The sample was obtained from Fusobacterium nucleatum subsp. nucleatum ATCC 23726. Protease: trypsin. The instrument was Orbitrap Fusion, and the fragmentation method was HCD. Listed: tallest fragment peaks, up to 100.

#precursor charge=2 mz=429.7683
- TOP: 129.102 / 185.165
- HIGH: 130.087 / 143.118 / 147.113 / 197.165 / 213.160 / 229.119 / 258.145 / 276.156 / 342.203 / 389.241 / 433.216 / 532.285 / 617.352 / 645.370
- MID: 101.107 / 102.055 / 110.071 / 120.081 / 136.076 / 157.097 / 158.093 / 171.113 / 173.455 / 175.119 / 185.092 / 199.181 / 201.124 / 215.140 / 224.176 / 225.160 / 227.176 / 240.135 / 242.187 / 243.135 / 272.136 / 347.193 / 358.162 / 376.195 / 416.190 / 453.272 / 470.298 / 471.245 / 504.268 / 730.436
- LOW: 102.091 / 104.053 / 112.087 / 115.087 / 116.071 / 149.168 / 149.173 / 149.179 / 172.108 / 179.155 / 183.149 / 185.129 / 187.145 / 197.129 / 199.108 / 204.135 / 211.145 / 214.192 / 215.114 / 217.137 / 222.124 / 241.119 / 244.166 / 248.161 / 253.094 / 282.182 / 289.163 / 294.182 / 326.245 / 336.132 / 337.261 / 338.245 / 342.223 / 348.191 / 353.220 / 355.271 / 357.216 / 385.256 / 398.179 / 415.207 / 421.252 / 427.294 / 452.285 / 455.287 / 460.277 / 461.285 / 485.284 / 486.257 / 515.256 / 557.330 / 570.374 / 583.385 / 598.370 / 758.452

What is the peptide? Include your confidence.
1) KLIDLEK	85%
2) KIIDIEK	10%

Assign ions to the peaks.
101.107 is a1, 102.055 is immonium E, 129.102 is y1-H2O, 130.087 is y1-NH3, 147.113 is y1, 214.192 is a2, 224.176 is b2-H2O, 225.160 is b2-NH3, 242.187 is b2, 258.145 is y2-H2O, 276.156 is y2, 337.261 is b3-H2O, 338.245 is b3-NH3, 342.203 is internal LID, 355.271 is b3, 358.162 is internal DLE, 389.241 is y3, 421.252 is parent-NH3^2, 452.285 is b4-H2O, 453.272 is b4-NH3, 455.287 is internal LIDL, 470.298 is b4, 471.245 is internal IDLE, 486.257 is y4-H2O, 504.268 is y4, 583.385 is b5, 617.352 is y5, 730.436 is y6
Probable co-eluting peptide: VLIVGSGGR (2+), giving 175.119 is y1, 213.160 is b2, 289.163 is y3, 326.245 is b3, 376.195 is y4, 433.216 is y5, 532.285 is y6, 645.370 is y7, 758.452 is y8